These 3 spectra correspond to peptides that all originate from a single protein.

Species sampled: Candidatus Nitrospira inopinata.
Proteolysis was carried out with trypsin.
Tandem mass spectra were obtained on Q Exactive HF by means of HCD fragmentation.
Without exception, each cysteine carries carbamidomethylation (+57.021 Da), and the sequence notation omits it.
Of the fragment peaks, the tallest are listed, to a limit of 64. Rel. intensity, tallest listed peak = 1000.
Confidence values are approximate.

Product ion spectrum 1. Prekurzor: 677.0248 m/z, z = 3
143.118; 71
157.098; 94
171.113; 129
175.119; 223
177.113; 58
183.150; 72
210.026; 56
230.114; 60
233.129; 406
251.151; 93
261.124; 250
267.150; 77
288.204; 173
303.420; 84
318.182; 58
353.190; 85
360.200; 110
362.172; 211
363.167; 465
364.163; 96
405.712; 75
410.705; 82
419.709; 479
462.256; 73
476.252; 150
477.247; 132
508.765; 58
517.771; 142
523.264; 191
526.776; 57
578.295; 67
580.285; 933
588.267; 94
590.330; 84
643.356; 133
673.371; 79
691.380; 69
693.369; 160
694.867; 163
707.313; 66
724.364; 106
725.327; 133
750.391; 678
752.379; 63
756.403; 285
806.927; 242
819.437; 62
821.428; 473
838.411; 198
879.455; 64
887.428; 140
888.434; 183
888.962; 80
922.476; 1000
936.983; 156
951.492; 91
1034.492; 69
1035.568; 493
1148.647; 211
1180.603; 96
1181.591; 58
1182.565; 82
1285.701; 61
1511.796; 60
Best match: [Carbamyl]-LPYTPEHLITAGIGYANR (0.90)
Explained peaks: 175.119 y1, 360.200 y3, 523.264 y4, 580.285 y5, 693.369 y6, 750.391 y7, 821.428 y8, 922.476 y9, 1035.568 y10, 1148.647 y11, 1285.701 y12, 643.356 y12 2+, 1511.796 y14, 756.403 y14 2+, 806.927 y15 2+, 936.983 y17 2+, 157.098 b1, 879.455 y16-H2O 2+, 143.118 GI-CO internal, 171.113 GI internal, 230.114 TAG internal, 233.129 PY-CO internal, 251.151 HL internal, 261.124 PY internal, 362.172 PYT internal, 364.163 PEH internal, 477.247 PEHL internal, 588.267 PYTPE internal, 590.330 PEHLI internal, 691.380 PEHLIT internal, 725.327 PYTPEH internal

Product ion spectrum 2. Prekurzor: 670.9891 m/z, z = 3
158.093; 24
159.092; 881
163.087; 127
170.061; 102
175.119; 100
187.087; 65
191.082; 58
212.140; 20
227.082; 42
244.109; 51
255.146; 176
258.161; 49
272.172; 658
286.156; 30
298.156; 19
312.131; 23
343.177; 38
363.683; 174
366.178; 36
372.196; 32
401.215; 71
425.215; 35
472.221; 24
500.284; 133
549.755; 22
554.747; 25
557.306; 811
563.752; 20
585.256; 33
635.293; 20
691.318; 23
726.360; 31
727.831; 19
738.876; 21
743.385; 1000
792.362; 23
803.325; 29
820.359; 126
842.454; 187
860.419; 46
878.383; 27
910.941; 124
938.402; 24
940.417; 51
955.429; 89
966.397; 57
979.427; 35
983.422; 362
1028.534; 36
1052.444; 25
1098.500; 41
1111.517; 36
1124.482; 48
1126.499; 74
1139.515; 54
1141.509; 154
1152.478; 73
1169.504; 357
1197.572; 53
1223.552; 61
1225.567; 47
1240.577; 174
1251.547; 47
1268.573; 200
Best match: [Carbamyl]-FTNEREYWVWGVEPR (0.90)
Explained peaks: 175.119 y1, 272.172 y2, 401.215 y3, 500.284 y4, 557.306 y5, 743.385 y6, 372.196 y6 2+, 842.454 y7, 1028.534 y8, 738.876 y11 2+, 860.419 y13 2+, 910.941 y14 2+, 191.082 b1, 691.318 b5, 820.359 b6, 983.422 b7, 1169.504 b8, 585.256 b8 2+, 1268.573 b9, 727.831 b10 2+, 158.093 y1-NH3, 255.146 y2-NH3, 726.360 y6-NH3, 363.683 y6-NH3 2+, 966.397 b7-NH3, 1152.478 b8-NH3, 1251.547 b9-NH3, 163.087 a1, 792.362 a6, 955.429 a7, 1141.509 a8, 1240.577 a9, 244.109 WG internal, 258.161 WV-CO internal, 286.156 WV internal, 343.177 VWG internal, 472.221 WGVE internal, 635.293 REYW internal, 159.092 imm(W)

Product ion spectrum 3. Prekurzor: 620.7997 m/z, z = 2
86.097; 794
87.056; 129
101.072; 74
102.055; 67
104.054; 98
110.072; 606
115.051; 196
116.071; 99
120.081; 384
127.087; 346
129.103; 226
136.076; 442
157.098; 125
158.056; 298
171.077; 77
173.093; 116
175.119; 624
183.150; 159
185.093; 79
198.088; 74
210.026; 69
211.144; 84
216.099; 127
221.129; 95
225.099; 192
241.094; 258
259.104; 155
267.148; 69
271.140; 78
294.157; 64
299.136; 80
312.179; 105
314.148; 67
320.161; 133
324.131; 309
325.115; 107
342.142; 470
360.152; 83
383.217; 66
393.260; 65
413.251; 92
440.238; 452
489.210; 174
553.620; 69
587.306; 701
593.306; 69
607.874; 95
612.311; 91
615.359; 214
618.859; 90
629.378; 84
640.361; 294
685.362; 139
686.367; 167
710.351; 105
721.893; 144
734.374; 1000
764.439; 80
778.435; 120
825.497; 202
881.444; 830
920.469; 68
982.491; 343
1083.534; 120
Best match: [Carbamyl]-NTTFFFGAHR (0.90)
Explained peaks: 175.119 y1, 312.179 y2, 383.217 y3, 440.238 y4, 587.306 y5, 294.157 y5 2+, 734.374 y6, 881.444 y7, 982.491 y8, 1083.534 y9, 158.056 b1, 259.104 b2, 360.152 b3, 241.094 b2-H2O, 342.142 b3-H2O, 489.210 b4-H2O, 87.056 imm(N), 110.072 imm(H), 120.081 imm(F)

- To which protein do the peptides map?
  Putative Iron(III) dicitrate transport protein FecA (NITINOP_1884, A0A0S4KUJ1).

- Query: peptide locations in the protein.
  FTNEREYWVWGVEPR (386-400), NTTFFFGAHR (526-535), LPYTPEHLITAGIGYANR (678-695).

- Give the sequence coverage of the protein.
  They cover 5% of the protein, 43 of its 790 residues.